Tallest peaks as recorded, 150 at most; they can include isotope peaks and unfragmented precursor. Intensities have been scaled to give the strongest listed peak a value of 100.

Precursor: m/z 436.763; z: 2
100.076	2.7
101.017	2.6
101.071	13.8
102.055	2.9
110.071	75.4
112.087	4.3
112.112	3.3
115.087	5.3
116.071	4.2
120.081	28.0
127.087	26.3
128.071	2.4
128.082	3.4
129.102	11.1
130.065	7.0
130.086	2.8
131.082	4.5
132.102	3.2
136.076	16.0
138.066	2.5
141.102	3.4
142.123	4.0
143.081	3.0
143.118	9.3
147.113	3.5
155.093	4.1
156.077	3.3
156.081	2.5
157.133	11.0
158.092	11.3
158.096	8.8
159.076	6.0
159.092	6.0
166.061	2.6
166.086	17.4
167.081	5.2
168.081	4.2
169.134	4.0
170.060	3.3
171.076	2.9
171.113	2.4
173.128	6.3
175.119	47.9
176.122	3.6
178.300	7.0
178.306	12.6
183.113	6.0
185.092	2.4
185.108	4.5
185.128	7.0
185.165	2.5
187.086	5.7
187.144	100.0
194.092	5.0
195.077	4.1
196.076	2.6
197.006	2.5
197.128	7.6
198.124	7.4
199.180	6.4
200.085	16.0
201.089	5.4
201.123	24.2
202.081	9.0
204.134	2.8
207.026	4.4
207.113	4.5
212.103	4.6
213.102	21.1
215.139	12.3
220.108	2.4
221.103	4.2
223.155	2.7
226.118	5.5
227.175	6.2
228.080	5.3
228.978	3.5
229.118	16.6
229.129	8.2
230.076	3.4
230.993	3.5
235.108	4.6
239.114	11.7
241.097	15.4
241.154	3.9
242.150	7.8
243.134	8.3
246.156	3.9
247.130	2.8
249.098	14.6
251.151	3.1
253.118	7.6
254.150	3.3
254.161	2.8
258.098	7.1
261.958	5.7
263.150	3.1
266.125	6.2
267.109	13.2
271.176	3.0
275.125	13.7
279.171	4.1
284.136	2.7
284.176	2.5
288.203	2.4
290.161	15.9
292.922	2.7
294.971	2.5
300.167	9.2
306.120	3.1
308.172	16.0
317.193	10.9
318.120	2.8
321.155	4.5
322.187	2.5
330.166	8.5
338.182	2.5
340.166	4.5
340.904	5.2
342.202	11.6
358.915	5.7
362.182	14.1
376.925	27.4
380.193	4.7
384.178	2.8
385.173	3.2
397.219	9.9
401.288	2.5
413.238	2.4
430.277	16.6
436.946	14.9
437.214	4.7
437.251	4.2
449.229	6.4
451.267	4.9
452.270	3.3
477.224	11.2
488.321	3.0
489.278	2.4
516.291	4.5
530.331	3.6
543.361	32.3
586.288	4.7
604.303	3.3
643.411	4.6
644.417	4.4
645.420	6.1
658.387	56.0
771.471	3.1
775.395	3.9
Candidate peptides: {"TLDLLAAR": "very high"}
Formula: C38H69N11O12 | Bonds covered: 7 of 7 | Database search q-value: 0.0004 | Protein: Probable 26S proteasome non-ATPase regulatory subunit 3 (O3P69_000934, A0AAW0UWL2) | Residues: 165-172 | Taxon: Scylla paramamosain | Measured neutral mass: 871.511 Da | Order not fixed by the main ion series: none
Annotation:
175.119: y1
246.156: y2
317.193: y3
430.277: y4
543.361: y5
658.387: y6
771.471: y7
215.139: b2
330.166: b3
158.092: y1-17
229.129: y2-17
300.167: y3-17
197.128: b2-18
187.144: a2
342.202: int LDL
413.238: int DLLA
112.087: immonium R-17
176.122: y1+i

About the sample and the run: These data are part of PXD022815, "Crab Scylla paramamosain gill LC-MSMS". Organism: Scylla paramamosain. Proteins were proteolysed with trypsin. Instrument: Orbitrap Fusion Lumos (fragmentation by HCD).